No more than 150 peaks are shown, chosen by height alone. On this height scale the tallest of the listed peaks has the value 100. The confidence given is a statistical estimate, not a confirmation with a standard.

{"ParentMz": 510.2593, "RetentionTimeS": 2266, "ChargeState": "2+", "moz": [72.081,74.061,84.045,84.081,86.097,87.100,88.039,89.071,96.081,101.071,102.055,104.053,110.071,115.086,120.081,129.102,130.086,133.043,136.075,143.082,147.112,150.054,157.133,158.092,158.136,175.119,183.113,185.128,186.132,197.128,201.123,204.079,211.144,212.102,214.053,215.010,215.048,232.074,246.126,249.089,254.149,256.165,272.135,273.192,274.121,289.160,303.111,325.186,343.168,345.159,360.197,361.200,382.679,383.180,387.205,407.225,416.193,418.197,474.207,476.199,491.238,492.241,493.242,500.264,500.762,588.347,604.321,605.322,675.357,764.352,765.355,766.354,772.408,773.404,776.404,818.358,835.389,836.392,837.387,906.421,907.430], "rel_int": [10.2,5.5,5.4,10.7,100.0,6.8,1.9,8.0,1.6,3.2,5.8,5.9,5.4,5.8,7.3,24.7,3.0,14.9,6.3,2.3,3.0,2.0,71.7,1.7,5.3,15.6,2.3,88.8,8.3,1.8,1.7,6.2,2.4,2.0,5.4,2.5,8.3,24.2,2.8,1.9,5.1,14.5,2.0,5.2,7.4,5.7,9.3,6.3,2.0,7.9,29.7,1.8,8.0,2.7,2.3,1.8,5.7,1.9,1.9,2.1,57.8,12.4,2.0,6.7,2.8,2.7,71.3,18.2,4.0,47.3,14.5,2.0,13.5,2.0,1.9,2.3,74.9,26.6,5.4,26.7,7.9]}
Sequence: LAAC(+57.02)LMANR
Est. probability: 99%
PTMs: carbamidomethylation on C4
Elemental formula: C41H74N14O12S2
Precursor error: -1.1 ppm
Explained intensity: 81%
Backbone bonds with an ion: 8 of 8
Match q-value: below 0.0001
From protein: Putative odorant binding protein 9 (OBP09, G8B1L4)
Residues: 114-122
Protein's organism: Nasonia vitripennis
Neutral mass: 1018.504 Da
Stretches of unproven order: none
Fragment ions: L/I immonium (86.097), L/I immonium+i (87.100), M immonium (104.053), internal-AA-28 (115.086), C(cam) immonium (133.043), internal-AA (143.082), a2 (157.133), y1-17 (158.092), a2+i (158.136), y1 (175.119), b2 (185.128), b2+i (186.132), internal-AC(+57.02)-28 (204.079), internal-AC(+57.02) (232.074), internal-C(+57.02)L-28 (246.126), b3 (256.165), y2-17 (272.135), internal-C(+57.02)L (274.121), y2 (289.160), internal-AAC(+57.02) (303.111), y3-17 (343.168), internal-AC(+57.02)L (345.159), y3 (360.197), y3+i (361.200), y6(2+) (382.679), y6(2+)+i (383.180), b4 (416.193), y7(2+) (418.197), y4-17 (474.207), internal-AC(+57.02)LM (476.199), y4 (491.238), y4+i (492.241), y4+2i (493.242), y5 (604.321), y5+i (605.322), y6 (764.352), y6+i (765.355), y6+2i (766.354), y7-17 (818.358), y7 (835.389), y7+i (836.392), y8 (906.421), y8+i (907.430)

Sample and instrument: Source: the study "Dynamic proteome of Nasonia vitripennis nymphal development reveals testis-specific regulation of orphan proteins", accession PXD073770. Taxonomy: Nasonia vitripennis. Proteins were proteolysed with trypsin. The instrument used was Q Exactive HF.